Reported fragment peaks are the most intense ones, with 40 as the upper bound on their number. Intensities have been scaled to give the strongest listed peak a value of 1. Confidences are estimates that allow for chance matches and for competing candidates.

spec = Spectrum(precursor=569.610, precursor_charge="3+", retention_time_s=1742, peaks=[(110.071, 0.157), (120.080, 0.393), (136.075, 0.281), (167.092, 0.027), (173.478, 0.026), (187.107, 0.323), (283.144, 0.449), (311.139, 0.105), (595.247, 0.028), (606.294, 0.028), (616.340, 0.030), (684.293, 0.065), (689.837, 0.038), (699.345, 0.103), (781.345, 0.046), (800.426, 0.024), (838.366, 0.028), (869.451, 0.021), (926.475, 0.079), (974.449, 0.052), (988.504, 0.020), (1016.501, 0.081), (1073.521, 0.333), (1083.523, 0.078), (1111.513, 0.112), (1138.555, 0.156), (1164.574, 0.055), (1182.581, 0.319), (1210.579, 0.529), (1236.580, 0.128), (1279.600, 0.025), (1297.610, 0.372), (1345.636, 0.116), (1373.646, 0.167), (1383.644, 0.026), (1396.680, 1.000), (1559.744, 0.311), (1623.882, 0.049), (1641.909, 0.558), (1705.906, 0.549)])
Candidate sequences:
* FYVTRTTGPSSEGHPA	0.99
Calculated monoisotopic mass: 1705.8060 Da; Share of listed intensity explained: 51%; Cleavages seen: 8 of 15; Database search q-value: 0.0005; Taxon: Homo sapiens; Measured neutral mass: 1705.808 Da; Residues whose order the peaks leave open: T4-T7, S10-G13, P15-A16
Ions assigned: 187.107: y2, 684.293: y7, 781.345: y8, 838.366: y9, 1297.610: y13, 1396.680: y14, 1559.744: y15, 311.139: b2, 869.451: b7, 926.475: b8, 1383.644: b13, 1279.600: y13-H2O, 689.837: y14-H2O++, 283.144: a2, 595.247: PSSEGH internal, 110.071: immonium H, 120.080: immonium F, 136.075: immonium Y

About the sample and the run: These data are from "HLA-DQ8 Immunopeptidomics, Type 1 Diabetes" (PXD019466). Source organism: Homo sapiens. The sample: material: B lymphoblastoid cells (EBV-transformed), HLA-DQ8 immunopurified peptides; extract: anti-HLA-DQ immunoaffinity, acid elution. No enzymatic digestion preceded the measurement of these peptides. The mass spectrometer used for acquisition was Orbitrap Fusion.